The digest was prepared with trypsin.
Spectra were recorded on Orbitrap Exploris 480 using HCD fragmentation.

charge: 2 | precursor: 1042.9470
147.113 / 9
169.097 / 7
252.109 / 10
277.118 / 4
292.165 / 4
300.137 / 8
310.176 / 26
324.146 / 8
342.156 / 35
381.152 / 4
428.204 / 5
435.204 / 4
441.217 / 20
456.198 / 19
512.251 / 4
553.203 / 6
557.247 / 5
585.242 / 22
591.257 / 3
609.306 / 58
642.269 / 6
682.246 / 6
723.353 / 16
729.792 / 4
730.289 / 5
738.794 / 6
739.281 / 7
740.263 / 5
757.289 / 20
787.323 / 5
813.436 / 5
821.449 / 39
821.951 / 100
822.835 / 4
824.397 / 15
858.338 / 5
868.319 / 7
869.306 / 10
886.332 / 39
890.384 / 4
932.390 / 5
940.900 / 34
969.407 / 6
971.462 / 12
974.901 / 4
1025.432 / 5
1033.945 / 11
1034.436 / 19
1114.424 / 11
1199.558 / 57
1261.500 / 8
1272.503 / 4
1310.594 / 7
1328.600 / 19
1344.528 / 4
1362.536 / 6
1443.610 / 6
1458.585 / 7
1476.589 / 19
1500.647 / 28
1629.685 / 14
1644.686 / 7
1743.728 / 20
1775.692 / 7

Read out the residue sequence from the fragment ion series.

From precursor m/z 1042.9470 and charge 2+, the neutral mass comes to 2083.879 Da.

The y ions, taken from the C-terminus, build up from water plus a proton (19.018):
y1 147.113: +128.095 = K
y2 310.176: +163.063 = Y
y3 441.217: +131.041 = M
y4 512.251: +71.034 = A
y5 609.306: +97.055 = P
y6 723.353: +114.047 = N
y7 824.397: +101.044 = T
y8 971.462: +147.065 = F
y10 1199.558: +228.096 = a gap that fits D + L/I, or E + V, or M + P, or N + N (order open)
y11 1328.600: +129.042 = E
y13 1500.647: +172.047 = a gap that fits D + G (order open)
y14 1629.685: +129.038 = E
y15 1743.728: +114.043 = N
Gap from the last y ion to MH+: 341.16 = residues left unassigned

The b ions, taken from the N-terminus, build up from a proton (1.007):
b? 342.156: +341.149 = residues left unassigned
b? 456.198: +114.042 = N
b? 585.242: +129.044 = E
b? 642.269: +57.027 = G
b? 757.289: +115.020 = D
b? 886.332: +129.043 = E
b? 1114.424: +228.092 = a gap that fits D + L/I, or E + V, or M + P, or N + N (order open)
b? 1261.500: +147.076 = F
b? 1362.536: +101.036 = T
b? 1476.589: +114.053 = N
b? 1644.686: +168.097 = a gap that fits A + P (order open)
What is left from the last b ion to MH+ less water: 422.19 = residues left unassigned

Reading, N- to C-terminus: [341.149]NEGDE[228.092]FTNPAMYK (unresolved stretches are given as masses).

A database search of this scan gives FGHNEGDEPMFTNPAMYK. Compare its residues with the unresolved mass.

Gap 341.149 -> FGH (341.149)
Gap 228.092 -> PM (228.093)
Its calculated mass is 2083.877 Da, and the precursor gives 2083.879.

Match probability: 99%
Labelled peaks:
y1: 147.113
int PA: 169.097
int HN: 252.109
y2-H2O: 292.165
int PAM: 300.137
y2: 310.176
b3-H2O: 324.146
b3: 342.156
int HNE: 381.152
a4: 428.204
y3: 441.217
b4: 456.198
y4: 512.251
a5: 557.247
b5: 585.242
int PMFTN: 591.257
y5: 609.306
b6: 642.269
y6: 723.353
b13-H2O(2+): 729.792
b13-NH3(2+): 730.289
b13(2+): 738.794
b7-H2O: 739.281
b7-NH3: 740.263
b7: 757.289
b14(2+): 787.323
b15(2+): 822.835
y7: 824.397
a8: 858.338
b8-H2O: 868.319
b8-NH3: 869.306
b8: 886.332
y16-NH3(2+): 932.390
y16(2+): 940.900
y17(2+): 969.407
y8: 971.462
prec-H2O(2+): 1033.945
prec-NH3(2+): 1034.436
b10: 1114.424
y10: 1199.558
b11: 1261.500
y11-H2O: 1310.594
y11: 1328.600
b12-H2O: 1344.528
b12: 1362.536
b13-H2O: 1458.585
b13: 1476.589
y13: 1500.647
y14: 1629.685
b15: 1644.686
y15: 1743.728